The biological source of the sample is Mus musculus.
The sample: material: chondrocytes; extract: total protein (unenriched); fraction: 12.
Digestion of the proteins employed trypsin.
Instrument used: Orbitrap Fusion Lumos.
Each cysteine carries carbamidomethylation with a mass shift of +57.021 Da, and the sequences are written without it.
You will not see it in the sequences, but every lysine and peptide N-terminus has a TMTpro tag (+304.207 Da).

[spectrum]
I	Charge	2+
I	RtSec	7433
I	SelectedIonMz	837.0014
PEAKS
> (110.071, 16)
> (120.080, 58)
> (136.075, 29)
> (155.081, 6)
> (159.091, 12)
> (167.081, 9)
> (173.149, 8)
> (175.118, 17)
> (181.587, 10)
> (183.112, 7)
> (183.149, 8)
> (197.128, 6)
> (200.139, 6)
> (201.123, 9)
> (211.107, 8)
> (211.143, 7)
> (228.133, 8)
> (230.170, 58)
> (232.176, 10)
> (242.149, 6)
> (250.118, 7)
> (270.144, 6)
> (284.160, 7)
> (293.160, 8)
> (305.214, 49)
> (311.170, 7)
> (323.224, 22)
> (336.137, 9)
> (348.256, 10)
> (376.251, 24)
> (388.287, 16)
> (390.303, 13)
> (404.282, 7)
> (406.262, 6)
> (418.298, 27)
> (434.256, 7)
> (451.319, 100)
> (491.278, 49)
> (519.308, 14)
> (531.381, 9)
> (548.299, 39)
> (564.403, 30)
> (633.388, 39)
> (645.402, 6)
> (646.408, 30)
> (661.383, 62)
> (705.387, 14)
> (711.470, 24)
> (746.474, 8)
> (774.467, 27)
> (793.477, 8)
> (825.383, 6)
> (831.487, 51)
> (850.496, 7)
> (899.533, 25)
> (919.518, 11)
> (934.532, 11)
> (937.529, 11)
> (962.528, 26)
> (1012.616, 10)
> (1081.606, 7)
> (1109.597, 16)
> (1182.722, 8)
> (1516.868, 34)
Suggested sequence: ADGLLGMFLK
How sure: confident, 99%
Molecular formula: C65[13C]14H131N13[15N]4O19S
Monoisotopic mass: 1671.9879 Da
Precursor mass error: +0.2 ppm
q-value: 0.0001
Source protein: Isoform 2 of ER membrane protein complex subunit 1 (Emc1, Q8C7X2-2)
Residues: 478-487
Organism: Mus musculus
Neutral mass: 1671.988 Da
Residues the ladder does not order: none
Fragment matches:
120.080 → imm. F
305.214 → tag ion
336.137 → int GMF
348.256 → a1
376.251 → b1
451.319 → y1
491.278 → b2
548.299 → b3
564.403 → y2
633.388 → a4
661.383 → b4
711.470 → y3
746.474 → a5
774.467 → b5
831.487 → b6
899.533 → y5
934.532 → a7
962.528 → b7
1012.616 → y6
1081.606 → a8
1109.597 → b8
1182.722 → y8